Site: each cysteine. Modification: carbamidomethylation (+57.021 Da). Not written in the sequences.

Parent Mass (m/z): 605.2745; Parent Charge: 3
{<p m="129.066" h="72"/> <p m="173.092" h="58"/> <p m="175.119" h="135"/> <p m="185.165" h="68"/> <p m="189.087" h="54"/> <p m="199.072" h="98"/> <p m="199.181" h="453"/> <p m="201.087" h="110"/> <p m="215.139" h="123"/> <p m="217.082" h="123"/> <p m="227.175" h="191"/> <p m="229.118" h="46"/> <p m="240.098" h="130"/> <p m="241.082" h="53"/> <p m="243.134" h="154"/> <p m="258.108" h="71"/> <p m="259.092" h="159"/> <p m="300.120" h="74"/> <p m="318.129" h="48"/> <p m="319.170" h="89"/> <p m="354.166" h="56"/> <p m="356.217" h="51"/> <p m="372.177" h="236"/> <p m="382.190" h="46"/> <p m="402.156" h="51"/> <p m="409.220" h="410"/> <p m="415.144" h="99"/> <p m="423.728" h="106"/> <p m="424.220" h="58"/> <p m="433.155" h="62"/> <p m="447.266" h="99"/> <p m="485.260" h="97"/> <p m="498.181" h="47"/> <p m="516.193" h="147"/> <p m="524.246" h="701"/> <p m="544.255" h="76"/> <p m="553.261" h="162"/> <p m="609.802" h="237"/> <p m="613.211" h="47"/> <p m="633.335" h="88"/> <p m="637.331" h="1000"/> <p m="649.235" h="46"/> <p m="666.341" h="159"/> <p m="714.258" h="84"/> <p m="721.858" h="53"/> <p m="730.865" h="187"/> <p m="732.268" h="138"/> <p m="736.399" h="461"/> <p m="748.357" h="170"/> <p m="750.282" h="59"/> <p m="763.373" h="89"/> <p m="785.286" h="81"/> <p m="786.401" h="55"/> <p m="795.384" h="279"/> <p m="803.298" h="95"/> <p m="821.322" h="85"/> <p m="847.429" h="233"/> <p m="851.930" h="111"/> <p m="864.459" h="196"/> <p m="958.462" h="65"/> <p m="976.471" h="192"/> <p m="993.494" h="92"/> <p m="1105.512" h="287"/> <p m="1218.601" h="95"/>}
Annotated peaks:
175.119 y1
409.220 y3
524.246 y4
637.331 y5
319.170 y5++
736.399 y6
864.459 y7
993.494 y8
217.082 b2
318.129 b3
433.155 b4
649.235 b6
750.282 b7
821.322 b8
847.429 y7-NH3
423.728 y7-H2O++
424.220 y7-NH3++
976.471 y8-NH3
199.072 b2-H2O
300.120 b3-H2O
415.144 b4-H2O
516.193 b5-H2O
732.268 b7-H2O
803.298 b8-H2O
189.087 a2
173.092 int TA
201.087 int AE
229.118 int ID
240.098 int EQ-H2O
258.108 int EQ
Hits:
1) ESTDTDTAEQVIDSFR - 99%
Chemical formula: C74H116N20O33
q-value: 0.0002
Protein: Alpha-actinin, sarcomeric (PSYICH_LOCUS5733, A0A9P0CRR4)
Neutral mass: 1812.802 Da
Residues whose order the peaks leave open: E1-S2, T5-D6, S14-F15

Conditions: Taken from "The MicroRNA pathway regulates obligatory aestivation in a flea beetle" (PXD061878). The material is from Psylliodes chrysocephalus. The sample: material: whole body, adult females (pool of 4). The enzyme used for digestion was trypsin. The mass spectrometer used was Q Exactive, with HCD as the fragmentation method.